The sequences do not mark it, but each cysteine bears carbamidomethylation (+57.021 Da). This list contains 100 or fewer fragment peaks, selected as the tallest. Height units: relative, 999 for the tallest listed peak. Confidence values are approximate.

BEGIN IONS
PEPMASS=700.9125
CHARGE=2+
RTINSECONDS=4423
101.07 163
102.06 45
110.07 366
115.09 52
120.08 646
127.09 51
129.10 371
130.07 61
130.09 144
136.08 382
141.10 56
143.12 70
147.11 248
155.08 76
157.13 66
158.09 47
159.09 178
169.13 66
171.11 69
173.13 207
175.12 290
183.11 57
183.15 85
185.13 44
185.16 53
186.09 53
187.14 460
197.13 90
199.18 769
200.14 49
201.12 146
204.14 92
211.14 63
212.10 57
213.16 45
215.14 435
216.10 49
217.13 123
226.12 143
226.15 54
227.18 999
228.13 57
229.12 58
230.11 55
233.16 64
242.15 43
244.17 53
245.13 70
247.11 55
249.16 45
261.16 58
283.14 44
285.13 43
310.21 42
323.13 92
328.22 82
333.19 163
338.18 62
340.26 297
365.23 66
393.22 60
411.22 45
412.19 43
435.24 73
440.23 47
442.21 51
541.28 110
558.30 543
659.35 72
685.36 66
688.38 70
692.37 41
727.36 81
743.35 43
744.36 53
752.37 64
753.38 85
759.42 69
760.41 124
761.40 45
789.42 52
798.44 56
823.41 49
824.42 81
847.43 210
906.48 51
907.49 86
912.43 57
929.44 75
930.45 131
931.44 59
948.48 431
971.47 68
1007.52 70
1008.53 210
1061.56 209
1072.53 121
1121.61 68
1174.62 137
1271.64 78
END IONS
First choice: LLLITSTTPQWK, probability 99%
Elemental formula: C66H109N15O18 | Mass error: +2.1 ppm | Share of listed intensity explained: 38% | Cleavages seen: 8 of 11 | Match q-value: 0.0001 | Precursor neutral mass: 1399.810 Da | Order not shown by the fragments: S6-T7, P9-Q10
Ions assigned: {"imm(Q)": 101.07, "y1-H2O": 129.10, "y1-NH3": 130.09, "y1": 147.11, "imm(W)": 159.09, "a2": 199.18, "b2": 227.18, "int(LIT-H2O)": 310.21, "int(LIT)": 328.22, "y2": 333.19, "b3": 340.26, "int(PQW)": 412.19, "y4": 558.30, "y5": 659.35, "y7": 847.43, "y8": 948.48, "y9": 1061.56}

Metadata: Sample: Homo sapiens. For digestion, trypsin was used. The fragmentation method was HCD, and the measurements were made on Q Exactive Plus.